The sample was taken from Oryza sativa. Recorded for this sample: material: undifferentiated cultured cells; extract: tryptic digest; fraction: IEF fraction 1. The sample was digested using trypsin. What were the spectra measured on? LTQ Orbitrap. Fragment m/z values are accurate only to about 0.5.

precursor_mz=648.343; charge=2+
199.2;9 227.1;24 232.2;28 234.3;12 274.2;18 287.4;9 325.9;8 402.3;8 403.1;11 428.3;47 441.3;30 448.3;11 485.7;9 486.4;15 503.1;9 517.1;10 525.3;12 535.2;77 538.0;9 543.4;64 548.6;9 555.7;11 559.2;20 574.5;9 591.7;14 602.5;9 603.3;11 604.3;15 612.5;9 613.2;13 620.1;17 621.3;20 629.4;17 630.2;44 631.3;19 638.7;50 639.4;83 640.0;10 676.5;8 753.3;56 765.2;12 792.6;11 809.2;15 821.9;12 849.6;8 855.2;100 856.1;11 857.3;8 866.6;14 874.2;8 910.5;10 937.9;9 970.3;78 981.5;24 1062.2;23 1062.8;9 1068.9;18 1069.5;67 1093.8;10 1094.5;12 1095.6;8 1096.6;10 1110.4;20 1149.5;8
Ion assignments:
234.3 → y2 +SK
543.4 → y5 +PPD
855.2 → y8 +PNT
428.3 → y8^2
970.3 → y9 +D
485.7 → y9^2
1069.5 → y10 +V
535.2 → y10^2
591.7 → y11^2 +L
227.1 → b2 +LL
441.3 → b4 +VD
538.0 → b5 +P
753.3 → b7 +NT
1149.5 → b11
199.2 → a2
639.4 → precursor-H2O^2
856.1 → y8 iso1
Potential peptides:
#1 LLVDPNTPPDSK (99%)
Modified residues: none
Elemental formula: C57H94N14O20
Monoisotopic mass: 1294.6769 Da
Backbone bonds with an ion: 8 of 11
Observed mass: 1294.671 Da